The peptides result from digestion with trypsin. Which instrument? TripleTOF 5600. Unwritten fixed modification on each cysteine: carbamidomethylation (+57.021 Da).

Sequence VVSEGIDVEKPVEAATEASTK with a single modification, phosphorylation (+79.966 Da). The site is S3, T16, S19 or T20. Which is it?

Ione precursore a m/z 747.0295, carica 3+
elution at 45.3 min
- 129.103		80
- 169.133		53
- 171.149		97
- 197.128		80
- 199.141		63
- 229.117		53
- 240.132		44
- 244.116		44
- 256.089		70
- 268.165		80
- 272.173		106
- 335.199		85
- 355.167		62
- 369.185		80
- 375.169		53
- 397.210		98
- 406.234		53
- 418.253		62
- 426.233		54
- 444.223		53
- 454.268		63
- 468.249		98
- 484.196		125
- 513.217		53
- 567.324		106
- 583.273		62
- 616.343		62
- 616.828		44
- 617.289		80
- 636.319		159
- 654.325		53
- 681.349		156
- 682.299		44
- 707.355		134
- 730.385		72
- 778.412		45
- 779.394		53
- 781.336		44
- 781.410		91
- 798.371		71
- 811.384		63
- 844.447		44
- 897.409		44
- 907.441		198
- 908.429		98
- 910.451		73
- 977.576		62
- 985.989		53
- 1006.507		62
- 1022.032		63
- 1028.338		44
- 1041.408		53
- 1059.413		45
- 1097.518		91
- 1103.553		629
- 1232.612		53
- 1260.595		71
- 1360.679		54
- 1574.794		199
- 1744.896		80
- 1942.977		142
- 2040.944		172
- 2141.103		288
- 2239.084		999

When tested against y_9 at 907.441, y_11 at 1103.553 and y_15 at 1574.794, the placement at S3 holds and the placement at T16 does not. Putting the modification on S3 matches y_9 at 907.441, y_11 at 1103.553 and y_15 at 1574.794; putting it on S19 does not. A fit to y_9 at 907.441, y_11 at 1103.553 and y_15 at 1574.794 is obtained with S3 and not with T20. Answer: S3 (VVS[+79.9663]EGIDVEKPVEAATEASTK).

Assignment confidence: 0.99
What each peak is: y_1-H2O (129.103) | PV-CO internal (169.133) | a_2 (171.149) | PV internal (197.128) | b_2 (199.141) | ID internal (229.117) | b_3-H3PO4 (268.165) | y_3 (335.199) | b_4-H3PO4 (397.210) | y_4 (406.234) | VEKP internal (454.268) | b_6-H3PO4 (567.324) | b_11 2+ (617.289) | y_6 (636.319) | y_7 (707.355) | y_14 2+ (730.385) | y_15-NH3 2+ (779.394) | b_8-H3PO4 (781.410) | y_16 2+ (844.447) | y_9 (907.441) | b_17-H2O 2+ (908.429) | b_9-H3PO4 (910.451) | y_10 (1006.507) | y_11 (1103.553) | y_13 (1360.679) | y_15 (1574.794) | y_17 (1744.896) | y_19-H3PO4 (1942.977) | y_19 (2040.944) | prec (2239.084)